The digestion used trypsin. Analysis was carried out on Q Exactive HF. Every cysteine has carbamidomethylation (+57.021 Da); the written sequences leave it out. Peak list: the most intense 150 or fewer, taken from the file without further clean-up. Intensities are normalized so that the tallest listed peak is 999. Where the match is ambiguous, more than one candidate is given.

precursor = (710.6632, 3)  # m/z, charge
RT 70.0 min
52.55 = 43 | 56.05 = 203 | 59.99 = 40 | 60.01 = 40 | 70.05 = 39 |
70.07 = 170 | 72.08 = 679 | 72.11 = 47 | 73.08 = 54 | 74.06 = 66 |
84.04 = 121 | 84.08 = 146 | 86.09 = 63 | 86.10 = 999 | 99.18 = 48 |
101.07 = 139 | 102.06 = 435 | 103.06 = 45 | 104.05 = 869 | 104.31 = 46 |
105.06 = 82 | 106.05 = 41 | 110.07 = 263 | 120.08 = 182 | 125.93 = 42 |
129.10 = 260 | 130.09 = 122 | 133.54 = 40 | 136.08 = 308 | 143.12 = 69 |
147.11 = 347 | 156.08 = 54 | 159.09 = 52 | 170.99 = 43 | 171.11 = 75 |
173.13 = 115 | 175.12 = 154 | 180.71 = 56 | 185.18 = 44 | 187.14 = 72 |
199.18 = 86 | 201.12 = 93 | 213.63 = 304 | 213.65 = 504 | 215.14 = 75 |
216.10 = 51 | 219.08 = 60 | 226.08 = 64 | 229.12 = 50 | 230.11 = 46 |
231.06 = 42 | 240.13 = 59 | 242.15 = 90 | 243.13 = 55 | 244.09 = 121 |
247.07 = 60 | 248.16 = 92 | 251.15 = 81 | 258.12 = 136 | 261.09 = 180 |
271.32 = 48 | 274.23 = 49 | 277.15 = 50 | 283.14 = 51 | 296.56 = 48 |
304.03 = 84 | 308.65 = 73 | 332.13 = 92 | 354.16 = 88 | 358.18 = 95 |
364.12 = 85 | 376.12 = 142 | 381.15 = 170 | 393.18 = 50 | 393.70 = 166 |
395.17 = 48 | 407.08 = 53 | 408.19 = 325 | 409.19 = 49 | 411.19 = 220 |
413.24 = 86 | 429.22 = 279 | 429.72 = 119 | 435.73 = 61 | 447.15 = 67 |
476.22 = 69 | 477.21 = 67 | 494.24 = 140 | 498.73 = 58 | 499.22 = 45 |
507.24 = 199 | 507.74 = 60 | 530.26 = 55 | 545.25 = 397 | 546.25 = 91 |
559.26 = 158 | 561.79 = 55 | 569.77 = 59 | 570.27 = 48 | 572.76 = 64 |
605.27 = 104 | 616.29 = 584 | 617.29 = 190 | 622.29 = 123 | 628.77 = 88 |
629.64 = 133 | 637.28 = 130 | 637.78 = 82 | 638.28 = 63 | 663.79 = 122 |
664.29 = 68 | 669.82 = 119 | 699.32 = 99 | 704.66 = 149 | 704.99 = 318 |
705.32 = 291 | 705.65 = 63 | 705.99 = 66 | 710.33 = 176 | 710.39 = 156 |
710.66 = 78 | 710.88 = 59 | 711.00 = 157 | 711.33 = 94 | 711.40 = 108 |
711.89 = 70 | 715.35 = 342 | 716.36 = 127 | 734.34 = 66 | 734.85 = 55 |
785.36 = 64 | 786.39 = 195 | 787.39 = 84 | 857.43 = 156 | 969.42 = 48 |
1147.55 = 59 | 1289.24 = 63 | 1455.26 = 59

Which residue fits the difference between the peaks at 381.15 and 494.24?
A residue mass of 113.08, that of leucine or isoleucine (L/I), matches the observed gap of 113.09.

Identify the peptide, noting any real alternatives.
QDHLQYLDMEAAVAHCTK [near certain]

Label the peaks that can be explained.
[(72.08, "Imm-V"), (73.08, "Imm-V isotope"), (74.06, "y_1++"), (84.04, "Imm-E-H2O"), (84.08, "Imm-K-NH3"), (86.10, "Imm-L/I"), (101.07, "a_1+"), (102.06, "Imm-E"), (104.05, "Imm-M"), (105.06, "Imm-M isotope"), (110.07, "Imm-H"), (129.10, "y_1-H2O+"), (130.09, "y_1-NH3+"), (136.08, "Imm-Y"), (143.12, "internal-AV-CO"), (147.11, "y_1+"), (171.11, "internal-AV"), (201.12, "internal-LD-CO"), (216.10, "a_2+"), (219.08, "internal-DM-CO"), (226.08, "b_2-H2O+"), (229.12, "internal-LD"), (242.15, "internal-LQ"), (244.09, "b_2+"), (247.07, "internal-DM"), (248.16, "y_2+"), (251.15, "internal-HL"), (261.09, "internal-ME"), (277.15, "internal-YL"), (308.65, "y_5++"), (332.13, "internal-MEA"), (358.18, "y_6++"), (364.12, "b_3-NH3+"), (376.12, "internal-DME"), (381.15, "b_3+"), (393.18, "b_6++"), (393.70, "y_7++"), (408.19, "y_3+"), (409.19, "y_3+ isotope"), (429.22, "y_8++"), (429.72, "y_8++ isotope"), (447.15, "internal-DMEA"), (476.22, "b_4-H2O+"), (477.21, "b_4-NH3+"), (494.24, "b_4+"), (507.24, "b_8++"), (507.74, "b_8++ isotope"), (545.25, "y_4+"), (546.25, "y_4+ isotope"), (559.26, "y_10++"), (572.76, "b_9++"), (605.27, "b_5-NH3+"), (616.29, "y_5+"), (617.29, "y_5+ isotope"), (622.29, "b_5+"), (628.77, "b_10-NH3++"), (629.64, "y_16+++"), (637.28, "b_10++"), (637.78, "b_10++ isotope"), (638.28, "b_10++ 2nd isotope"), (663.79, "b_11-H2O++"), (664.29, "b_11-H2O++ isotope"), (699.32, "b_12-H2O++"), (704.66, "precursor-H2O+++"), (704.99, "precursor-NH3+++"), (705.32, "precursor-NH3+++ isotope"), (705.65, "precursor-NH3+++ 2nd isotope"), (705.99, "precursor-NH3+++ 3rd isotope"), (710.66, "precursor+++"), (711.00, "precursor+++ isotope"), (711.33, "precursor+++ 2nd isotope"), (715.35, "y_6+"), (716.36, "y_6+ isotope"), (785.36, "b_6+"), (786.39, "y_7+"), (787.39, "y_7+ isotope"), (857.43, "y_8+")]